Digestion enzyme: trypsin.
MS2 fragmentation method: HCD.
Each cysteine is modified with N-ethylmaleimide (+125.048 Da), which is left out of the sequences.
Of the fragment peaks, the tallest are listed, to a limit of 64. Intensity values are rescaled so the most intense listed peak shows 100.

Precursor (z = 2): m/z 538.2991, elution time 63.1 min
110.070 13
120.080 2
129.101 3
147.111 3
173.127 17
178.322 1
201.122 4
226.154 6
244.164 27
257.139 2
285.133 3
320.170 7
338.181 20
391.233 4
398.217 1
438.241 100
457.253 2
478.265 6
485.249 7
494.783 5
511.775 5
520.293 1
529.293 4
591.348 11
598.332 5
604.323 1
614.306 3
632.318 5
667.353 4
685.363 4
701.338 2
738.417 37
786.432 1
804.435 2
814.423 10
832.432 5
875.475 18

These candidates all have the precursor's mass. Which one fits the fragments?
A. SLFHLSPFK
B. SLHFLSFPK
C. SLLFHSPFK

Result: B, SLHFLSFPK. How many b and y ions does each candidate match? 11 for A, 15 for B and 9 for C.

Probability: 99%
Fragment ions:
y(7)^2+: 438.241
y(6): 738.417
y(2): 244.164
b(3): 338.181
y(7): 875.475
a(2): 173.127
H immonium: 110.070
y(5): 591.348
b(7)-H2O: 814.423
b(4): 485.249
b(3)-H2O: 320.170
y(2)-H2O: 226.154
y(4): 478.265
y(8)^2+: 494.783
b(7): 832.432
b(5): 598.332
b(6): 685.363
precursor-H2O^2+: 529.293
b(2): 201.122
b(6)-H2O: 667.353
y(3): 391.233
int(HF): 285.133
y(1): 147.111
y(1)-H2O: 129.101
a(4): 457.253
a(7): 804.435
F immonium: 120.080
int(HF-CO): 257.139
int(LHF): 398.217